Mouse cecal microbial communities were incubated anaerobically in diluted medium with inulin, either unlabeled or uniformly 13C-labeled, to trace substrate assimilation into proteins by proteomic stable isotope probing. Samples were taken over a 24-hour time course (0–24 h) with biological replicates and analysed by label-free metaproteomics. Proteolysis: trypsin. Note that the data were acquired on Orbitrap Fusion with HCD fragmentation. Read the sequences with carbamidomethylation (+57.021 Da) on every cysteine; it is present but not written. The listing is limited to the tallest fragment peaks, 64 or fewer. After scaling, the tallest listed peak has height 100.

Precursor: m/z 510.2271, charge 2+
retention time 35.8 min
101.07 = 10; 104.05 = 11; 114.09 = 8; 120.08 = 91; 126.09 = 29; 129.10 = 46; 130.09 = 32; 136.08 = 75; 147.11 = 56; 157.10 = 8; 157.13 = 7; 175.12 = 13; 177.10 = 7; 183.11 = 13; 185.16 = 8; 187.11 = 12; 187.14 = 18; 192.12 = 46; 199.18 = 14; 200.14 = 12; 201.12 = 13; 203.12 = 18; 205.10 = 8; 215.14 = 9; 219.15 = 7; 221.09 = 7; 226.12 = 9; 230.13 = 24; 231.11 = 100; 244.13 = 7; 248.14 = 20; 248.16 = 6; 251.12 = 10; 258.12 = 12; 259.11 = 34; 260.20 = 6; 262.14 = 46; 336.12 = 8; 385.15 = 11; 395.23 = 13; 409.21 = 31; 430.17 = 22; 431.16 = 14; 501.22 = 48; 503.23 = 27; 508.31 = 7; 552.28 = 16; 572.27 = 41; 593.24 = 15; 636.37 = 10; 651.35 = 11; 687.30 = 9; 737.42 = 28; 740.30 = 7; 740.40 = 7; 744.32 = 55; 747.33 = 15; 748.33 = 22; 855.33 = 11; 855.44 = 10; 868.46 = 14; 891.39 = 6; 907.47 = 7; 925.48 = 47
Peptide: QFGDYFDK
Certainty: 0.99
Mass error: +0.0 ppm | Bonds covered: 7 of 7 | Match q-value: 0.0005
Fragment assignments: 101.07 a1+ | 120.08 imm(F) | 129.10 y1-H2O+ | 130.09 y1-NH3+ | 136.08 imm(Y) | 147.11 y1+ | 177.10 internal-FG-CO | 205.10 internal-FG | 244.13 y2-H2O+ | 248.14 a2+ | 258.12 b2-H2O+ | 259.11 b2-NH3+ | 262.14 y2+ | 336.12 internal-GDY | 409.21 y3+ | 430.17 b4-H2O+ | 431.16 b4-NH3+ | 501.22 p-H2O++ | 572.27 y4+ | 593.24 b5-H2O+ | 687.30 y5+ | 740.30 b6-H2O+ | 744.32 y6+ | 855.33 b7-H2O+ | 891.39 y7+